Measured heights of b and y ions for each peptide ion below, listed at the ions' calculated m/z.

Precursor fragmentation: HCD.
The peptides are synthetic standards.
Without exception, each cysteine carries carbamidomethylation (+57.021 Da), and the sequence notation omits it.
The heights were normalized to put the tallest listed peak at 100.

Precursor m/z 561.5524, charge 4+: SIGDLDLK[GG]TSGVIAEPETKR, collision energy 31
175.12 (6) = y1
201.12 (44) = b2
258.14 (6) = b3
315.68 (44) = y5(2+)
373.17 (5) = b4
380.20 (6) = y6(2+)
404.26 (5) = y3
415.72 (12) = y7(2+)
472.26 (27) = y8(2+)
486.26 (6) = b5
510.61 (4) = y13(3+)
521.80 (4) = y9(2+)
533.30 (6) = y4
548.31 (6) = y14(3+)
550.31 (20) = y10(2+)
586.65 (6) = y15(3+)
593.82 (20) = y11(2+)
601.28 (6) = b6
624.35 (16) = y16(3+)
630.36 (100) = y5
644.35 (46) = y12(2+)
662.69 (5) = y17(3+)
681.70 (47) = y18(3+)
714.37 (5) = b7
719.39 (4) = y19(3+)
759.40 (32) = y6
765.42 (31) = y13(2+)
821.96 (16) = y14(2+)
830.44 (65) = y7
879.47 (24) = y15(2+)
936.02 (3) = y16(2+)
943.52 (23) = y8
1099.61 (3) = y10
1186.64 (3) = y11

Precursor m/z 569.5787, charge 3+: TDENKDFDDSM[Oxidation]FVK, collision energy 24
147.11 (14) = y1
217.08 (56) = b2
246.18 (4) = y2
314.16 (2) = y5(2+)
346.12 (5) = b3
352.15 (4) = b6(2+)
371.68 (3) = y6(2+)
393.25 (5) = y3
425.68 (3) = b7(2+)
429.19 (3) = y7(2+)
460.17 (1) = b4
483.20 (13) = b8(2+)
502.72 (2) = y8(2+)
540.29 (6) = y4
540.71 (5) = b9(2+)
584.23 (2) = b10(2+)
624.28 (9) = y10(2+)
627.32 (19) = y5
657.74 (3) = b11(2+)
681.31 (30) = y11(2+)
703.29 (10) = b6
731.28 (2) = b12(2+)
742.34 (29) = y6
745.83 (100) = y12(2+)
803.34 (70) = y13(2+)
850.36 (4) = b7
857.37 (21) = y7
965.38 (2) = b8
1004.44 (5) = y8
1080.41 (2) = b9
1119.47 (7) = y9

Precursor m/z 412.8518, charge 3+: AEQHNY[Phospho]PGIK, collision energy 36
147.11 (93) = y1
201.09 (10) = b2
260.20 (11) = y2
317.22 (25) = y3
414.27 (100) = y4
454.70 (21) = y7(2+)
657.30 (8) = y5
771.34 (37) = y6
908.40 (10) = y7

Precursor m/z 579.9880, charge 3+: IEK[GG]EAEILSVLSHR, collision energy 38
175.12 (23) = y1
243.13 (11) = b2
306.18 (4) = y5(2+)
312.18 (6) = y2
349.70 (4) = y6(2+)
399.21 (37) = y3
485.27 (10) = b3
512.29 (60) = y4
611.36 (29) = y5
614.31 (8) = b4
685.35 (12) = b5
698.39 (100) = y6
811.48 (44) = y7
814.39 (26) = b6
924.56 (9) = y8
927.48 (19) = b7
1053.61 (5) = y9
1124.64 (10) = y10
1253.68 (5) = y11

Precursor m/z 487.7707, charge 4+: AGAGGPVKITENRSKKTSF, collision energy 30
129.07 (9) = b2
166.09 (4) = y1
200.10 (1) = b3
253.12 (2) = y2
482.26 (1) = y4
484.27 (5) = y8(2+)
545.65 (6) = y14(3+)
548.79 (1) = y9(2+)
564.65 (8) = y15(3+)
583.66 (39) = y16(3+)
599.31 (5) = y10(2+)
607.34 (48) = y17(3+)
626.34 (100) = b13(2+)
655.86 (5) = y11(2+)
719.90 (3) = y12(2+)
733.91 (1) = b15(2+)
769.44 (1) = y13(2+)
817.96 (2) = y14(2+)
874.99 (2) = y16(2+)

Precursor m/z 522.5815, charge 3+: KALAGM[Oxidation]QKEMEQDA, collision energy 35
200.14 (13) = b2
205.08 (100) = y2
294.66 (7) = b6(2+)
313.22 (26) = b3
333.14 (5) = y3
384.26 (32) = b4
422.74 (4) = b8(2+)
441.28 (34) = b5
487.26 (43) = b9(2+)
552.78 (46) = b10(2+)
588.32 (12) = b6
617.30 (42) = b11(2+)
681.33 (10) = b12(2+)
716.38 (18) = b7
738.84 (18) = b13(2+)
844.47 (6) = b8
850.36 (4) = y7
973.51 (5) = b9
978.42 (1) = y8
1104.55 (2) = b10

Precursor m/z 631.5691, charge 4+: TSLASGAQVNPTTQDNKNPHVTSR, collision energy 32
175.12 (4) = y1
189.09 (24) = b2
262.15 (3) = y2
300.17 (2) = y5(2+)
302.17 (17) = b3
348.69 (7) = y6(2+)
363.20 (16) = y3
373.21 (8) = b4
405.71 (1) = y7(2+)
460.24 (2) = b5
462.27 (9) = y4
466.24 (1) = y12(3+)
469.76 (1) = y8(2+)
517.26 (1) = b6
526.78 (5) = y9(2+)
532.27 (22) = y14(3+)
570.28 (10) = y15(3+)
584.30 (5) = y10(2+)
588.30 (5) = b7
599.33 (4) = y5
603.31 (5) = y16(3+)
645.99 (4) = y17(3+)
648.33 (6) = y11(2+)
669.67 (4) = y18(3+)
688.68 (5) = y19(3+)
696.38 (33) = y6
698.85 (17) = y12(2+)
716.36 (4) = b8
717.69 (10) = y20(3+)
741.37 (9) = y21(3+)
749.37 (11) = y13(2+)
797.90 (100) = y14(2+)
810.42 (12) = y7
815.43 (1) = b9
854.92 (59) = y15(2+)
904.46 (29) = y16(2+)
938.52 (2) = y8
968.49 (7) = y17(2+)
1004.00 (2) = y18(2+)
1032.51 (4) = y19(2+)
1052.56 (4) = y9
1076.03 (4) = y20(2+)
1167.59 (3) = y10
1295.65 (2) = y11
1396.69 (1) = y12
1594.79 (1) = y14

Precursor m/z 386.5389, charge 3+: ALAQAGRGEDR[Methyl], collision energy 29
185.13 (8) = b2
189.13 (8) = y1
304.16 (5) = y2
352.18 (2) = y6(2+)
387.70 (9) = y7(2+)
451.73 (16) = y8(2+)
487.24 (100) = y9(2+)
490.23 (3) = y4
543.79 (11) = y10(2+)